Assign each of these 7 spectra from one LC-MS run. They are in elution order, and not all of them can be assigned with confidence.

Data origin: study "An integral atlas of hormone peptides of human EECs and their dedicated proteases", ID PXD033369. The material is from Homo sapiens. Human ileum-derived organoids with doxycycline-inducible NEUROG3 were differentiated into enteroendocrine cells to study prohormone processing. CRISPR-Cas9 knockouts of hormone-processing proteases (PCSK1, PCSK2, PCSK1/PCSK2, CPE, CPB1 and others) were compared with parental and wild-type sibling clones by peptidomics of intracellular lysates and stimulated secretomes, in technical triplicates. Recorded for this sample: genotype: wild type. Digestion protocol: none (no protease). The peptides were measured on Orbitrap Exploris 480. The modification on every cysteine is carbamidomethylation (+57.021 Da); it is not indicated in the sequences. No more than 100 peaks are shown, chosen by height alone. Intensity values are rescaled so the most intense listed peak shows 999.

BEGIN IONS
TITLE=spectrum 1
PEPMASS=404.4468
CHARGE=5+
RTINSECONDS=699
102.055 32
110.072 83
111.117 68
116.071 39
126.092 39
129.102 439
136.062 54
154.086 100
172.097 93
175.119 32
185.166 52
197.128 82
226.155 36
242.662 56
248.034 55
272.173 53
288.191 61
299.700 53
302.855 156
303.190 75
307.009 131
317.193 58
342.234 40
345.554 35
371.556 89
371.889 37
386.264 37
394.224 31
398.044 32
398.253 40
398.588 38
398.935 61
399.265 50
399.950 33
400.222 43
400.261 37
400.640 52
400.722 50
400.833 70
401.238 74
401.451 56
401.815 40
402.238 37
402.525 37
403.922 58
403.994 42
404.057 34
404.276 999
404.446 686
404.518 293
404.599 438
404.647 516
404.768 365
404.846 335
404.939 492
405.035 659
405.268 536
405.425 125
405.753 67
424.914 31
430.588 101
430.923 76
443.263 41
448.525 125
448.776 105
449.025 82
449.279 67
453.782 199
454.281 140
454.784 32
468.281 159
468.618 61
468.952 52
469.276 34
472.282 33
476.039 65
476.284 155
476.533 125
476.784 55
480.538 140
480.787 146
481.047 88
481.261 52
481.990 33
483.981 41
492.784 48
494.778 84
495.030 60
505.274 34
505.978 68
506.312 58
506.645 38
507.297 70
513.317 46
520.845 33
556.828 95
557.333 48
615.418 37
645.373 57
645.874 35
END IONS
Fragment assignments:
m/z 102.055: immonium E
m/z 175.119: y1
m/z 272.173: y2
m/z 302.855: y8^3
m/z 303.190: y8^3+i
m/z 345.554: y9^3
m/z 371.556: b9^3
m/z 371.889: b9^3+i
m/z 404.446: prec^5
m/z 404.647: prec^5+i
m/z 404.846: prec^5+2i
m/z 453.782: y8^2
m/z 454.281: y8^2+i
m/z 454.784: y8^2+2i
m/z 492.784: b8^2
m/z 513.317: y4
m/z 556.828: b9^2
m/z 557.333: b9^2+i
m/z 645.373: b11-NH3^2
m/z 645.874: b11-NH3^2+i
Putative peptide: VQQRKESKKPPAKLQPR
P(correct): 65%

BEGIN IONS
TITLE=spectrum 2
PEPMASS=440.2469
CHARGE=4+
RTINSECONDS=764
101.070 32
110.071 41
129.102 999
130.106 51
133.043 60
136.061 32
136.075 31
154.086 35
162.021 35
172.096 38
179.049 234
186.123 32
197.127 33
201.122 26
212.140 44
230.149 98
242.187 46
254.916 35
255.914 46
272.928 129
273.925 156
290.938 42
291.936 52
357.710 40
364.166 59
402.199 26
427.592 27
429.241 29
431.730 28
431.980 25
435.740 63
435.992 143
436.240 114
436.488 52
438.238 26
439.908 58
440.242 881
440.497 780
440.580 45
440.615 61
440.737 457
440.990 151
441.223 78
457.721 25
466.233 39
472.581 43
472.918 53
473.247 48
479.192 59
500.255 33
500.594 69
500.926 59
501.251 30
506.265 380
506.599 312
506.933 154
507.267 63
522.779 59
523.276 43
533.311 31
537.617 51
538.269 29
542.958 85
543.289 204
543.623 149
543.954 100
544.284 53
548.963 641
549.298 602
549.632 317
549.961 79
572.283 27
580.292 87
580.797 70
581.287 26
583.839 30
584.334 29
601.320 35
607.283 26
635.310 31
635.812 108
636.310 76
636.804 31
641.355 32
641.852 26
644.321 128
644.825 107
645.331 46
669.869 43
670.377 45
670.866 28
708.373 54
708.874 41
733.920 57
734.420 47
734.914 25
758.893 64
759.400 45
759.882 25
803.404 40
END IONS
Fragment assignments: none made
Putative peptide: no reliable match

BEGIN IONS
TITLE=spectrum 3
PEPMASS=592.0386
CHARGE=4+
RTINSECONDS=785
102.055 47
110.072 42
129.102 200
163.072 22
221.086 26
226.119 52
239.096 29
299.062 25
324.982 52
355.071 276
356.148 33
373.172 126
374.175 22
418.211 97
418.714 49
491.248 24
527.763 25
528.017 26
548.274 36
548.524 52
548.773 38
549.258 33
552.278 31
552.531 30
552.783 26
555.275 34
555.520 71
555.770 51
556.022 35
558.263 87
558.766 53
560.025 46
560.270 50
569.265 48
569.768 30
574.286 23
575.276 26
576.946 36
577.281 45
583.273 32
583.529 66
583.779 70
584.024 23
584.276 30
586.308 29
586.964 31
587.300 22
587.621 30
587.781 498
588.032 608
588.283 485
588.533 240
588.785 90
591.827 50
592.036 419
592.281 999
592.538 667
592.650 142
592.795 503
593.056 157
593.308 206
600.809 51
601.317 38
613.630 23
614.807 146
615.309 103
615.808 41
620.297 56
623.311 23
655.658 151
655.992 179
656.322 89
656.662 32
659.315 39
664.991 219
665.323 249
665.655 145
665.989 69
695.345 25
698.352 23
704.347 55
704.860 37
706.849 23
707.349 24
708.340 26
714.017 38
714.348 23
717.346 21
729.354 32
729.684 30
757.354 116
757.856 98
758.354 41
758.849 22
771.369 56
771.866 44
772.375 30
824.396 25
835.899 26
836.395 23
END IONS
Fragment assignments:
m/z 102.055: immonium E
m/z 110.072: immonium H
m/z 356.148: y3-NH3
m/z 373.172: y3
m/z 374.175: y3+i
m/z 549.258: b11-H2O^2
m/z 558.263: b11^2
m/z 558.766: b11^2+i
m/z 569.265: y10^2
m/z 569.768: y10^2+i
m/z 587.781: prec-NH3^4
m/z 588.032: prec-NH3^4+i
m/z 588.283: prec-NH3^4+2i
m/z 588.533: prec-NH3^4+3i
m/z 592.036: prec^4
m/z 614.807: b12^2
m/z 615.309: b12^2+i
m/z 615.808: b12^2+2i
m/z 664.991: b19^3
m/z 665.323: b19^3+i
m/z 665.655: b19^3+2i
m/z 665.989: b19^3+3i
m/z 695.345: y6
m/z 706.849: b14^2
m/z 707.349: b14^2+i
m/z 771.369: b15^2
m/z 771.866: b15^2+i
m/z 772.375: b15^2+2i
m/z 824.396: y7
m/z 835.899: b16^2
m/z 836.395: b16^2+i
Putative peptide: SRPDRSSQGGSLPSEEKGHPQE
P(correct): 90%
Calculated monoisotopic mass: 2364.1054 Da; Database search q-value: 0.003

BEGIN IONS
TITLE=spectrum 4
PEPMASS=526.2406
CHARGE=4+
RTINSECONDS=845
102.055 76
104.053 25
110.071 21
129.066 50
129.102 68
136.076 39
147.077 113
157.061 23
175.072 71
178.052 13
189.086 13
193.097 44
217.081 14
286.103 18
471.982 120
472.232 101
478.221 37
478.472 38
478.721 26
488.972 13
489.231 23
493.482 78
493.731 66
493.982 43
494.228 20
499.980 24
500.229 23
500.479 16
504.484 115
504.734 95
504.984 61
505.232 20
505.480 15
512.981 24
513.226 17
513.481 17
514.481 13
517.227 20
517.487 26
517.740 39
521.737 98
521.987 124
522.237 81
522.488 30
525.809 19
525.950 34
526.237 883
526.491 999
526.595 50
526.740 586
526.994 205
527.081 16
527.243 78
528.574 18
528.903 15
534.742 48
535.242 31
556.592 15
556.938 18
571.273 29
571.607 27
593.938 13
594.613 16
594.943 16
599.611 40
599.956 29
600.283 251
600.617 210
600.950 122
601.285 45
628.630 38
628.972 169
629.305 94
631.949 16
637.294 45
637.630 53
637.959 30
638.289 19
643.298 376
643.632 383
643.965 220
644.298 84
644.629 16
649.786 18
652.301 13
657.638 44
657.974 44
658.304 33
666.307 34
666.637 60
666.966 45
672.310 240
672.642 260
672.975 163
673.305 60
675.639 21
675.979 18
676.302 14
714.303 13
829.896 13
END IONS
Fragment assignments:
m/z 102.055: immonium E
m/z 104.053: immonium M
m/z 136.076: immonium Y
m/z 147.077: a2
m/z 157.061: b2-H2O
m/z 175.072: b2
m/z 189.086: int(SE-CO)
m/z 217.081: int(SE)
m/z 286.103: b3-H2O
m/z 504.484: y16^4
m/z 504.734: y16^4+i
m/z 504.984: y16^4+2i
m/z 505.232: y16^4+3i
m/z 517.740: b9^2
m/z 521.737: prec-H2O^4
m/z 521.987: prec-NH3^4
m/z 522.237: prec-NH3^4+i
m/z 522.488: prec-NH3^4+2i
m/z 528.574: y12^3
m/z 534.742: y8^2
m/z 535.242: y8^2+i
m/z 556.592: b14^3
m/z 571.273: y13^3
m/z 571.607: y13^3+i
m/z 600.283: y14^3
m/z 600.617: y14^3+i
m/z 600.950: y14^3+2i
m/z 601.285: y14^3+3i
m/z 643.298: y15^3
m/z 643.632: y15^3+i
m/z 643.965: y15^3+2i
m/z 644.298: y15^3+3i
m/z 649.786: y10^2
m/z 672.310: y16^3
m/z 672.642: y16^3+i
m/z 672.975: y16^3+2i
m/z 673.305: y16^3+3i
m/z 676.302: b12^2
m/z 714.303: y11^2
Putative peptide: SSESKRETEYGPCRREM
P(correct): 98%
Calculated monoisotopic mass: 2100.9317 Da; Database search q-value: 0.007

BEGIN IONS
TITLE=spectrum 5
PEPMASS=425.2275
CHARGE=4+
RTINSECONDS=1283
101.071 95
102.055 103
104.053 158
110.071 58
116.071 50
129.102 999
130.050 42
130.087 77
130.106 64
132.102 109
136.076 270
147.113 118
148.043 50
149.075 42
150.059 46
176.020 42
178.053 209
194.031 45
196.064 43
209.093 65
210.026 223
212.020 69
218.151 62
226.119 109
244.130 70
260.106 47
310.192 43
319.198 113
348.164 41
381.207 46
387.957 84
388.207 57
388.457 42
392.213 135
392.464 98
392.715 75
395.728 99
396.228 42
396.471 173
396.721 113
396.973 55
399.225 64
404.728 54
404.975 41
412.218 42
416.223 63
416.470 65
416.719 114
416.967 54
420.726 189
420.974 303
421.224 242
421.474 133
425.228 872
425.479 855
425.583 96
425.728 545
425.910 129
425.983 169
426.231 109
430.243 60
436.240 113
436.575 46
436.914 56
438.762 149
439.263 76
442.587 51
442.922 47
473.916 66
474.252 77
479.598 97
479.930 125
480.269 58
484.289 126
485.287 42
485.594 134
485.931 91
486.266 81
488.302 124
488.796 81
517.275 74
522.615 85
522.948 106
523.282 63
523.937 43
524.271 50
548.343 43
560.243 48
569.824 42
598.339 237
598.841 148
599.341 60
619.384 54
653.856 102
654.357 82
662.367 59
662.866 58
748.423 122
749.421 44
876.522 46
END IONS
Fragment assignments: none made
Putative peptide: no reliable match

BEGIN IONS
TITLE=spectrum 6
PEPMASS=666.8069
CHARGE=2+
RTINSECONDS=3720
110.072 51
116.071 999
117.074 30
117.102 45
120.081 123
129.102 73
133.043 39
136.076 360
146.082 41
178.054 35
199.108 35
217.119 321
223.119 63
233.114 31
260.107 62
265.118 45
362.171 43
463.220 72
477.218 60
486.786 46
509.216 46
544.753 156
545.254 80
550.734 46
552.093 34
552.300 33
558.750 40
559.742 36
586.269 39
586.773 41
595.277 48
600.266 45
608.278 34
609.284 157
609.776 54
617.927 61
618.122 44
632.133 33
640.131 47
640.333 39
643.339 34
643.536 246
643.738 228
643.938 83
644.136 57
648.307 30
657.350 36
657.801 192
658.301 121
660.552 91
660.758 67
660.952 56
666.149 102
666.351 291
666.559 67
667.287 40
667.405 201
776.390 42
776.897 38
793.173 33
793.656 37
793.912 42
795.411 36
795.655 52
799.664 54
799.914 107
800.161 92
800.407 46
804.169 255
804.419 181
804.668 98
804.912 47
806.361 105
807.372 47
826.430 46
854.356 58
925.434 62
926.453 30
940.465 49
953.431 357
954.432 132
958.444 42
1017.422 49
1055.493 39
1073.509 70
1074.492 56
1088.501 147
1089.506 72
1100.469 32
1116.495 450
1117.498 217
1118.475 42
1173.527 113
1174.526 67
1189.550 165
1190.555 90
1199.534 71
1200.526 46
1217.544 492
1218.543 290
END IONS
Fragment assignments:
m/z 116.071: y1
m/z 117.074: y1+i
m/z 120.081: immonium F
m/z 133.043: immonium C(cam)
m/z 136.076: immonium Y
m/z 199.108: y2-H2O
m/z 217.119: y2
m/z 260.107: b2
m/z 265.118: int(YT)
m/z 362.171: y3-H2O
m/z 477.218: b8^2
m/z 558.750: b9^2
m/z 600.266: b10-H2O^2
m/z 657.801: prec-H2O^2
m/z 658.301: prec-H2O^2+i
m/z 806.361: b7
m/z 925.434: a8
m/z 953.431: b8
m/z 954.432: b8+i
m/z 1055.493: y9-H2O
m/z 1073.509: y9
m/z 1088.501: a9
m/z 1089.506: a9+i
m/z 1116.495: b9
m/z 1117.498: b9+i
m/z 1189.550: a10
m/z 1190.555: a10+i
m/z 1199.534: b10-H2O
m/z 1217.544: b10
m/z 1218.543: b10+i
Putative peptide: VCGERGFFYTP
P(correct): 85%
Calculated monoisotopic mass: 1331.5969 Da; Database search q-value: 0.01

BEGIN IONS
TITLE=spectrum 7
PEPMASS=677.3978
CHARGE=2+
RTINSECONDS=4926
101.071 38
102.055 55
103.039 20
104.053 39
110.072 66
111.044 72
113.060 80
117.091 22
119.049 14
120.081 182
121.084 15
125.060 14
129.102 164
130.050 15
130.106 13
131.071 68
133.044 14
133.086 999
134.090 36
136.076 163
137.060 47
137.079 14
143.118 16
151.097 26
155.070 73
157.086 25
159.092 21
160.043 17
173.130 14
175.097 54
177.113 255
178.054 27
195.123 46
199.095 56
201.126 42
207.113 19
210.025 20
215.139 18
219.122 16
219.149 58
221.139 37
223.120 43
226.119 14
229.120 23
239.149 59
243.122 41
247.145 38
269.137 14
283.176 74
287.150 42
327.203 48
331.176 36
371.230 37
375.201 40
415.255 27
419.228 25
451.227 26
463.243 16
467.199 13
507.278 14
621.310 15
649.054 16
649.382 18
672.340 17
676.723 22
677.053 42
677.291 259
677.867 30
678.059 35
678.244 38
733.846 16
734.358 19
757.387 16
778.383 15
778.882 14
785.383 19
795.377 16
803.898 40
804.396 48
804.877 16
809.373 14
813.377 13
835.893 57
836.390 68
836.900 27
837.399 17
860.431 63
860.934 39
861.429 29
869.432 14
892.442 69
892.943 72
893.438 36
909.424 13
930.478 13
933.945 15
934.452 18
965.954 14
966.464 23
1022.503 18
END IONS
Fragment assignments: none made
Putative peptide: no confident match